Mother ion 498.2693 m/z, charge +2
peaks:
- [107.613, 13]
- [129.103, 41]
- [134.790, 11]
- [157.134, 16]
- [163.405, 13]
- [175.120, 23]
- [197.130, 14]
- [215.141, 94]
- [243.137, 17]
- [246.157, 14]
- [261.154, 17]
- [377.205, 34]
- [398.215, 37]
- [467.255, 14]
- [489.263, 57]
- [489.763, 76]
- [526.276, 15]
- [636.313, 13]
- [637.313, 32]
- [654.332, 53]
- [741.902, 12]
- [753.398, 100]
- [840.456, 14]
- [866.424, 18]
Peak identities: y3 = 261.154 | y4 = 398.215 | y5 = 526.276 | y6 = 654.332 | y7 = 753.398 | y7++ = 377.205 | b2 = 243.137 | y1-H2O = 129.103 | y6-NH3 = 637.313 | a2 = 215.141 | precursor-H2O++ = 489.263 | precursor-NH3++ = 489.763
Shortlist:
  EIVQQHGGK - very high, 99%
Modifications: none | Error: +4.5 ppm | Explained intensity: 77% | Protein: histidine kinase (SAMN02745219_00273, A0A1M6B1D6) | Location: 252-260 | Residues whose order the peaks leave open: E1-I2, G7-K9

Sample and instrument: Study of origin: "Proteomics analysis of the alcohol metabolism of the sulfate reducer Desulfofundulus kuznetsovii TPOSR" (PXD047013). The sample material stems from Desulfofundulus sp. TPOSR. Sample conditions: strain: TPOSR (DSM 110707); genome: GCF_011393055.1; material: cells; treatment: lactate (20 mM) as electron donor; time: mid-exponential phase. Protein cleavage by trypsin. The instrument was Orbitrap Exploris 480, and the fragmentation method was HCD.